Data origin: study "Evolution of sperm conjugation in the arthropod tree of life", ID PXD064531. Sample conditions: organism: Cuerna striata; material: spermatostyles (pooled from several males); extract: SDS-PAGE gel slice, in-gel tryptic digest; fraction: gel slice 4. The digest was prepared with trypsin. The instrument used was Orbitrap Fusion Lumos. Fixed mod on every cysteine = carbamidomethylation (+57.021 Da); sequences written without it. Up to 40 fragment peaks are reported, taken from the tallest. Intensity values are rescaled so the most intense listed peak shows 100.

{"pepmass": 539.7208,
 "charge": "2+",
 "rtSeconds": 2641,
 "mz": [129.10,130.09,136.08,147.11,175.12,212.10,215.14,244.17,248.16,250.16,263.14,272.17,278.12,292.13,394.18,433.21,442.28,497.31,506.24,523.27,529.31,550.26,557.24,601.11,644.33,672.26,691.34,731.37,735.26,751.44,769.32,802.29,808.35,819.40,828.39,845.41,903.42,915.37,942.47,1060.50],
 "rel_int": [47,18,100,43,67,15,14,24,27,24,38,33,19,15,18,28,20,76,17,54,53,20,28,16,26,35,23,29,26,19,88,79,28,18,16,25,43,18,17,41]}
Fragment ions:
147.11 → y1
802.29 → y6
915.37 → y7
129.10 → y1-H2O
130.09 → y1-NH3
136.08 → imm. Y
Best candidate: YLGCDCYK
Reliability: favoured, 80%